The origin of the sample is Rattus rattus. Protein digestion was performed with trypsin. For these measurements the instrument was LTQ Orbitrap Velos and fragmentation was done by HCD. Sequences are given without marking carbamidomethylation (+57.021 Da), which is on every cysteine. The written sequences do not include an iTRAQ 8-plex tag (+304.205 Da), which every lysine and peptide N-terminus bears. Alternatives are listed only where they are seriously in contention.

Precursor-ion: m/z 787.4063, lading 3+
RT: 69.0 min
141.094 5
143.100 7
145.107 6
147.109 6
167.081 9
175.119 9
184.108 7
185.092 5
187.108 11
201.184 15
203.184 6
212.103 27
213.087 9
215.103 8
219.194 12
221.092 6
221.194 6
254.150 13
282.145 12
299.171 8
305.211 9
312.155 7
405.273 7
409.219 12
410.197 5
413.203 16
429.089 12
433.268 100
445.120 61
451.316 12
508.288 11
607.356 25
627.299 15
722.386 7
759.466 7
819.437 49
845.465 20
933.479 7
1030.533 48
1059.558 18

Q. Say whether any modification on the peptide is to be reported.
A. No, none to report.

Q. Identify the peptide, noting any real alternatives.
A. QPSLDVDVGDPNPDVVSFR
Est. probability: 0.99
Runners-up: none close

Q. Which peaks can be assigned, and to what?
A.
175.119 → y1
409.219 → y3
508.288 → y4
607.356 → y5
722.386 → y6
819.437 → y7
933.479 → y8
1030.533 → y9
433.268 → b1
845.465 → b5
1059.558 → b7
405.273 → a1
167.081 → int. PS-H2O
184.108 → int. PN-CO
185.092 → int. PS
187.108 → int. VS
212.103 → int. PN
213.087 → int. DP
215.103 → int. DV
312.155 → int. PDV
413.203 → int. PSLD
627.299 → int. PSLDVD
305.211 → tag ion

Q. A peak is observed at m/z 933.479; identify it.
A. Ion y8 is the peak at m/z 933.479: the last 8 residues (NPDVVSFR), charge 1+.

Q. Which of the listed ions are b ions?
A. b1, b5 and b7.

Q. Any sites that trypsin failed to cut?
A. Zero.